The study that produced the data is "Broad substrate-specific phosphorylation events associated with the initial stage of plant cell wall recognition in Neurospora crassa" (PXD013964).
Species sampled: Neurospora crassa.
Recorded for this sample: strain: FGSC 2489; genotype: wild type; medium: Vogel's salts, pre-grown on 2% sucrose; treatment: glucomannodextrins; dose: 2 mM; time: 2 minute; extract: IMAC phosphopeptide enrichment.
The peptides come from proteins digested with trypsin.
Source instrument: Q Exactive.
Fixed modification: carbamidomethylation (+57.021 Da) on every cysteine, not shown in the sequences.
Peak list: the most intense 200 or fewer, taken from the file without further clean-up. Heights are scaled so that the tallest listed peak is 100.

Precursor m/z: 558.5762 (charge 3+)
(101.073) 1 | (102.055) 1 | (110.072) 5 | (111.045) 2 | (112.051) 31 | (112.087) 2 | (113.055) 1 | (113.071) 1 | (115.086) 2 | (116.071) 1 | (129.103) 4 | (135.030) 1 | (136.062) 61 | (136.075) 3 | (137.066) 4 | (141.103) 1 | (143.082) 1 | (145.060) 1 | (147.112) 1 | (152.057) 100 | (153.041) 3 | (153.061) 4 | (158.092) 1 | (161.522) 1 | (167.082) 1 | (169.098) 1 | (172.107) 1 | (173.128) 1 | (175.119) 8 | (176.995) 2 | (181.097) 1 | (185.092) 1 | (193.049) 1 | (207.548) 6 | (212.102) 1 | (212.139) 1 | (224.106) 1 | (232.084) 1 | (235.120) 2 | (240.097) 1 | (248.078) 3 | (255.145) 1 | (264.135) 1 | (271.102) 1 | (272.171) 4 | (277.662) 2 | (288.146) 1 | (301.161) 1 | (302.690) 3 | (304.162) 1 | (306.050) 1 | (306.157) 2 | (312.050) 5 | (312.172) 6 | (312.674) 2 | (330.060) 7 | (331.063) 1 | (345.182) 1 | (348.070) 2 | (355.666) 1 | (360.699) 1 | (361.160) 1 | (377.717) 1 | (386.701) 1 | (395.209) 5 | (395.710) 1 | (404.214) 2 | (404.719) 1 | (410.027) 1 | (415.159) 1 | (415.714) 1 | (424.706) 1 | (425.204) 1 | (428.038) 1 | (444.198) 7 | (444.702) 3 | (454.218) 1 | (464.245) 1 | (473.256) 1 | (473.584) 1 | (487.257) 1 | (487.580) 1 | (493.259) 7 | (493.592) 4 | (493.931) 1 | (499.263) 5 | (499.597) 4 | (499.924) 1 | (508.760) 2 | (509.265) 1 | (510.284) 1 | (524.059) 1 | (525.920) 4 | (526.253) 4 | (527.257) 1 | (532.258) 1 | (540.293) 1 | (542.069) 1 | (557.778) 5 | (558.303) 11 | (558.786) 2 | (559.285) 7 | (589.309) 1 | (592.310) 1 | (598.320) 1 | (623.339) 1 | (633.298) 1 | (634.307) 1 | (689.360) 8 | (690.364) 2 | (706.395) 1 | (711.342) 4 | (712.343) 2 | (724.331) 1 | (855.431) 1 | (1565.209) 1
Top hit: SGRPRS(ph)PS(ph)PGASTTR (fairly high, 90%)
Modifications: phosphorylation on S6 and phosphorylation on S8
Calculated monoisotopic mass: 1672.7084 Da
Mass error: -1.0 ppm
Backbone bonds with an ion: 8 of 14
Protein match: Mitochondrial fusion and transport protein Ugo1 (NCU07793, Q1K636)
Protein positions: 174-188
Species: Neurospora crassa
Measured neutral mass: 1672.707 Da
Interpreted peaks:
112.087,immonium R-NH3
145.060,b2
158.092,y1-NH3
175.119,y1
277.662,b5²⁺
288.146,y6-NH3²⁺
301.161,b3
312.172,b6-H3PO4²⁺
312.674,b6-H3PO4²⁺ iso1
345.182,y7²⁺
360.699,b7-H3PO4²⁺
361.160,b6²⁺
444.198,b8-H3PO4²⁺
444.702,b8-H3PO4²⁺ iso1
464.245,y4
525.920,precursor-H3PO4³⁺
526.253,precursor-H3PO4³⁺ iso1
592.310,y6
623.339,b6-H3PO4
689.360,y7
690.364,y7 iso1
855.431,y9-H3PO4